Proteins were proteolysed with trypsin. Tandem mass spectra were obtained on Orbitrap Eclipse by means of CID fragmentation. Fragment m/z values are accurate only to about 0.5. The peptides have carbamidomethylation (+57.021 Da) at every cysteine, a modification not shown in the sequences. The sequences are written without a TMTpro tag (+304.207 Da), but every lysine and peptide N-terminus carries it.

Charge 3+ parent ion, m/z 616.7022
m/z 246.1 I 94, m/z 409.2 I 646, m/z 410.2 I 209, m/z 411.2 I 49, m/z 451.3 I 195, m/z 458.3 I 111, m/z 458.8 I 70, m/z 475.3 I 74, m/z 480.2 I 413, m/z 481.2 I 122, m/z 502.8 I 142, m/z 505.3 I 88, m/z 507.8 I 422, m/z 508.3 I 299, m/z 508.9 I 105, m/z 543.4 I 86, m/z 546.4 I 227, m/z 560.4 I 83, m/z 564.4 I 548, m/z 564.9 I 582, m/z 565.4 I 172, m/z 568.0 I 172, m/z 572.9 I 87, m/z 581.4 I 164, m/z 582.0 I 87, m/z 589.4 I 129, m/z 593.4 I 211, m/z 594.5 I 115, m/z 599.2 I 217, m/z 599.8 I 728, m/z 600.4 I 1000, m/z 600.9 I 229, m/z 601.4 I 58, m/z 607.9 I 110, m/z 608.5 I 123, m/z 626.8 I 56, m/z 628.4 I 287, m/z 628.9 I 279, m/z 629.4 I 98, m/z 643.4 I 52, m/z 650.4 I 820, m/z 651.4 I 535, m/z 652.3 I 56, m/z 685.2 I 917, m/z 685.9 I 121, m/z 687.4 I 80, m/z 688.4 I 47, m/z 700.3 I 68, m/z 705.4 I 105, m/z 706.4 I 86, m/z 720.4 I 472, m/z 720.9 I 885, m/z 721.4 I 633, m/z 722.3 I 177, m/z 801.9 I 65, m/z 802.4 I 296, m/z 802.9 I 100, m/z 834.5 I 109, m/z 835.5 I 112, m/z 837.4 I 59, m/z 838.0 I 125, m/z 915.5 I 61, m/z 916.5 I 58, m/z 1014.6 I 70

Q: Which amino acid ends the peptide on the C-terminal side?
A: Residue: arginine (R).

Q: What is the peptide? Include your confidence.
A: EAISPLVLAGLAYAR
Certainty: very strong, 99%

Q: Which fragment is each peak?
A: y2 = 246.1; y3 = 409.2; y3 isotope = 410.2; y4 = 480.2; y4 isotope = 481.2; b2 = 505.3; b7 2+ = 507.8; b8 2+ = 564.4; y5 = 593.4; b9 2+ = 599.8; b10 2+ = 628.4; y6 = 650.4; b11 2+ = 685.2; b4-H2O = 687.4; b4-H2O isotope = 688.4; b4 = 705.4; b12 2+ = 720.9; y7 = 721.4; y7 isotope = 722.3; b13 2+ = 801.9; b5 = 802.4; y8 = 834.5; b14 2+ = 838.0; b6 = 915.5; b7 = 1014.6

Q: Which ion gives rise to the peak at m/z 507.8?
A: It is b7 2+ at m/z 507.8: the first 7 residues (EAISPLV), charge 2+.

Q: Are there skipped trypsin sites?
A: No missed sites.

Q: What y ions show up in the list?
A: y2, y3, y4, y5, y6, y7 and y8.